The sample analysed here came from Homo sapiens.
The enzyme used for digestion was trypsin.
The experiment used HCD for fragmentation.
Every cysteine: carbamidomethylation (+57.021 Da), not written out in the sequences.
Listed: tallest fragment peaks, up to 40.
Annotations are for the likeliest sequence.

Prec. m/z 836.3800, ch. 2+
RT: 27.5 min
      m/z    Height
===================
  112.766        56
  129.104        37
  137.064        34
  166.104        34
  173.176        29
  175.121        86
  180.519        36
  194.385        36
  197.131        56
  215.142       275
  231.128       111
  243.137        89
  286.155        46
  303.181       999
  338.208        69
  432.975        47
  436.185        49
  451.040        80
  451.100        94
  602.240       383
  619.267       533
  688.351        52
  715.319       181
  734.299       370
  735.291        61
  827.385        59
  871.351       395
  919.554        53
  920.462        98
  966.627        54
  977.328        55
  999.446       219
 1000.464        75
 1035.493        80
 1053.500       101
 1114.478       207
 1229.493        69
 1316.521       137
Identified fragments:
175.121 y1+
734.299 y5+
871.351 y6+
436.185 y6++
999.446 y7+
1114.478 y8+
1229.493 y9+
1316.521 y10+
715.319 y11++
243.137 b2+
1053.500 b9+
338.208 b3-H2O+
920.462 b8-H2O+
1035.493 b9-H2O+
215.142 a2+
827.385 precursor-H2O++
ID: EILSDDKHDWEQ[+0.9840]R
Posterior probability: 99%
Elemental formula: C71H106N20O27 | Error: -4.9 ppm | Share of listed intensity explained: 46% | Bond coverage: 9 of 12 | Protein match: CLIP-associating protein 1 (CLASP1, Q7Z460) | Taxon: Homo sapiens | Residues whose order the peaks leave open: E1-I2, W10-Q12